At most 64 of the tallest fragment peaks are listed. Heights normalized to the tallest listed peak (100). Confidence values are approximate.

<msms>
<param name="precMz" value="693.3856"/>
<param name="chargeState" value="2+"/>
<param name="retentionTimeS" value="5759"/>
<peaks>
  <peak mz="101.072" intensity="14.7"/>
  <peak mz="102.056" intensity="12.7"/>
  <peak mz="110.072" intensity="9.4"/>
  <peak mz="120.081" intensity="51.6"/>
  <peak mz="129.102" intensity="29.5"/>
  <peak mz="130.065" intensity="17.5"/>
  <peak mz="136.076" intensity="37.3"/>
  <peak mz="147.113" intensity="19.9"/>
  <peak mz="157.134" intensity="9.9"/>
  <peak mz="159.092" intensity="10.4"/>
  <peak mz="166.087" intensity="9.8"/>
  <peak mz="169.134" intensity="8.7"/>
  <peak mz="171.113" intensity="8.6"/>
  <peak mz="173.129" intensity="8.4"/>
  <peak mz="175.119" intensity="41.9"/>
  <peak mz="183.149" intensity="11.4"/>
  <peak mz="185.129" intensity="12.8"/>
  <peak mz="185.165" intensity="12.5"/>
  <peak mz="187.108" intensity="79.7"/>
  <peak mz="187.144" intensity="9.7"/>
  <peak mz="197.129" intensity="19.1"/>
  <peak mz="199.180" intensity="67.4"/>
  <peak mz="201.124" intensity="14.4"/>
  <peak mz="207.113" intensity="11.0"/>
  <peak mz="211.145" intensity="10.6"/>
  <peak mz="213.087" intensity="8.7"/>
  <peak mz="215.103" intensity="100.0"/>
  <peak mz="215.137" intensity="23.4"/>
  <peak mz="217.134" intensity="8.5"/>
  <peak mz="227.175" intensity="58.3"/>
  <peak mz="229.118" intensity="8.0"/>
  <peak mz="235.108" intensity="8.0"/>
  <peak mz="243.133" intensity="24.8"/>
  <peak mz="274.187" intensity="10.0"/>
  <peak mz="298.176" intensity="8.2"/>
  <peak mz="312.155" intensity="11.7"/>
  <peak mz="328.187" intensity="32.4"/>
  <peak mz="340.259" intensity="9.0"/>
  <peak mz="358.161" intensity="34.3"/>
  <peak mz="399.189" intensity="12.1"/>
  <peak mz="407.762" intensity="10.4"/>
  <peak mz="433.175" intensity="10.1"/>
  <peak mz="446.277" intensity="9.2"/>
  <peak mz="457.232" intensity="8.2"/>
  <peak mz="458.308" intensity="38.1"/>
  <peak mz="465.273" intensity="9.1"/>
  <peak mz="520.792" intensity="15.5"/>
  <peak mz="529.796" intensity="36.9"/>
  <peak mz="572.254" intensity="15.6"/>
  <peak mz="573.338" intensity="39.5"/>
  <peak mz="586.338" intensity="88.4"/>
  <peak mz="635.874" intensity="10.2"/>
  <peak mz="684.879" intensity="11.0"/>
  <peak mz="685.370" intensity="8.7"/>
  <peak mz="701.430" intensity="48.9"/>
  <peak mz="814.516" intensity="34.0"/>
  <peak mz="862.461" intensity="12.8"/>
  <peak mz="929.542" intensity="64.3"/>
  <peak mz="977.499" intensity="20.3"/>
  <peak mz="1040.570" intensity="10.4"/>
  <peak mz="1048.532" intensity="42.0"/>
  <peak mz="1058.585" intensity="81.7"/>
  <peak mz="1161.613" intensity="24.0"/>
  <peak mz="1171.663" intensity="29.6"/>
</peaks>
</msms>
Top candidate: DVIEDLKDALVR
Assignment confidence: 99%
Monoisotopic mass: 1384.7562 Da; Error: +0.3 ppm; Share of listed intensity explained: 61%; Cleavages seen: 10 of 11; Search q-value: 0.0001; Source protein: Coiled-coil protein (GL50803_00113677, A0A644F1V6); Taxon: Giardia intestinalis; Measured neutral mass: 1384.757 Da
Matched peaks:
mz,ion
175.119,y1
274.187,y2
458.308,y4
573.338,y5
701.430,y6
814.516,y7
407.762,y7^2
929.542,y8
465.273,y8^2
1058.585,y9
529.796,y9^2
1171.663,y10
586.338,y10^2
635.874,y11^2
215.103,b2
328.187,b3
457.232,b4
572.254,b5
1040.570,y9-H2O
520.792,y9-H2O^2
187.108,a2
684.879,p-NH3^2
157.134,internal AL-CO
185.129,internal AL
201.124,internal DL-CO
215.137,internal IE-CO
229.118,internal DL
243.133,internal IE
358.161,internal IED
102.056,immonium E

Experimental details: The material is from Giardia lamblia ATCC 50803. Sample conditions: material: trophozoite cells; medium: TYI-S-33; strain: WB-C6; genotype: parental, metronidazole sensitive. The proteins were cleaved with trypsin. Fragmentation by HCD; spectra measured on Q Exactive Plus.